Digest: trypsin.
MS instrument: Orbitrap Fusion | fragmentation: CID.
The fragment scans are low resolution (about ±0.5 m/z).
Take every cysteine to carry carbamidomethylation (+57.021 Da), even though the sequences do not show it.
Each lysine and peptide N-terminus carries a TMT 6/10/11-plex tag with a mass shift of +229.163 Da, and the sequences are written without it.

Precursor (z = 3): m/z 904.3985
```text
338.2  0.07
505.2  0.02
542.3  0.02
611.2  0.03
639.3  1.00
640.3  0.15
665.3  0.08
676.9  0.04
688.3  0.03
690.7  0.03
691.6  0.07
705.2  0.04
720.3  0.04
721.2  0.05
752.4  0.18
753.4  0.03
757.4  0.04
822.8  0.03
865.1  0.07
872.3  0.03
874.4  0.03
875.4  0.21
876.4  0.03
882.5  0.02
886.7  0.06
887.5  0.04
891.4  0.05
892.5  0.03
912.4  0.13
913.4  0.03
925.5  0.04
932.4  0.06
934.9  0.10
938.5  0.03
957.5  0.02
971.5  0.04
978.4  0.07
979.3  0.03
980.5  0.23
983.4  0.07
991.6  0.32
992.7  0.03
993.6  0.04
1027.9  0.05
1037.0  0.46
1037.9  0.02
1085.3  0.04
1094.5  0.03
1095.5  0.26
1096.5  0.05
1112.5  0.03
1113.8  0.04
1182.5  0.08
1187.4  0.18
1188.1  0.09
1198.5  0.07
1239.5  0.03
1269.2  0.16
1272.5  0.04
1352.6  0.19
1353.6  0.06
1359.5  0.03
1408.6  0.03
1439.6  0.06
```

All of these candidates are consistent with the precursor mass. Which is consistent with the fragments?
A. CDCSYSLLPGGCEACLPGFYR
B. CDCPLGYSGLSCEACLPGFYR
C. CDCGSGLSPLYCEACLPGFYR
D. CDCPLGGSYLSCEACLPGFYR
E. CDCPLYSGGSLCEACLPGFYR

Result: B, CDCPLGYSGLSCEACLPGFYR.

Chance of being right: 99%
Fragment ions: 338.2 y2+, 542.3 y4+, 639.3 y5+, 752.4 y6+, 912.4 y7+, 983.4 y8+, 1112.5 y9+, 1272.5 y10+, 1359.5 y11+, 505.2 b2+, 665.3 b3+, 875.4 b5+, 932.4 b6+, 1095.5 b7+, 1182.5 b8+, 1239.5 b9+, 1352.6 b10+, 676.9 b10++, 1439.6 b11+, 720.3 b11++, 980.5 b15++, 1037.0 b16++, 1187.4 b19++, 1269.2 b20++, 1094.5 y9-H2O+, 891.4 b14-H2O++, 640.3 y5+ 13C, 753.4 y6+ 13C, 876.4 b5+ 13C, 913.4 y7+ 13C, 1096.5 b7+ 13C, 1353.6 b10+ 13C